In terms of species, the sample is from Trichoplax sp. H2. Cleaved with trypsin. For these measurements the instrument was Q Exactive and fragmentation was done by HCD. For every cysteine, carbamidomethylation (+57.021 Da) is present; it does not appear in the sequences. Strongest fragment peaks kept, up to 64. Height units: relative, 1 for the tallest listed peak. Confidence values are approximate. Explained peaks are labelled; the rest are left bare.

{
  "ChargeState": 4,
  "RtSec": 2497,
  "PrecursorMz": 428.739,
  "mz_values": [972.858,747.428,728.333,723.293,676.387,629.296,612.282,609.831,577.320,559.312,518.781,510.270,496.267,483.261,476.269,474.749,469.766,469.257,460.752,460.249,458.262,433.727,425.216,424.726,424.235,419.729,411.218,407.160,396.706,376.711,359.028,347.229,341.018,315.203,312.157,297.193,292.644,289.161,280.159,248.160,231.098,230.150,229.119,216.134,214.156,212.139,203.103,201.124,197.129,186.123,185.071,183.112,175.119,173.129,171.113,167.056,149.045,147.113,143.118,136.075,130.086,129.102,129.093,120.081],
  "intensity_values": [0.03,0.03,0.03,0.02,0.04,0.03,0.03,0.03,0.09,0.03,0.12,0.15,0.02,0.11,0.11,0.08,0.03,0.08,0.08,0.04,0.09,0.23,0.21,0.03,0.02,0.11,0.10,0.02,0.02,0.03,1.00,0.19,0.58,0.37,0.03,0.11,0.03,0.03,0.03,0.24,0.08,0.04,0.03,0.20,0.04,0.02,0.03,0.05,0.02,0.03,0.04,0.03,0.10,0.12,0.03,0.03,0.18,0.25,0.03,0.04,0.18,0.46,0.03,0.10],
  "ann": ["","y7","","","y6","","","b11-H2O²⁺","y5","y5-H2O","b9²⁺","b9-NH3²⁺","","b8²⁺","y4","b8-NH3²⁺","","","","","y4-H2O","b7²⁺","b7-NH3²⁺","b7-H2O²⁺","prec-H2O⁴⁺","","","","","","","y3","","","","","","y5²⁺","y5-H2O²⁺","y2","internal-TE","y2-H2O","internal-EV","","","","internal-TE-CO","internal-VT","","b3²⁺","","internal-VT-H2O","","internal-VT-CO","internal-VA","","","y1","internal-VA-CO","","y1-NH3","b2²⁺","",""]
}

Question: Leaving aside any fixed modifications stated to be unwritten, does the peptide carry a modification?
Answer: The answer is no.

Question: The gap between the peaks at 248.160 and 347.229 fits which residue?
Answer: A gap of 99.069 fits valine (V), residue mass 99.068.

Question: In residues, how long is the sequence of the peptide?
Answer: 15 amino acid residues.

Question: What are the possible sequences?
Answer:
#1 KKNEQTHVAVTEVTK [0.99]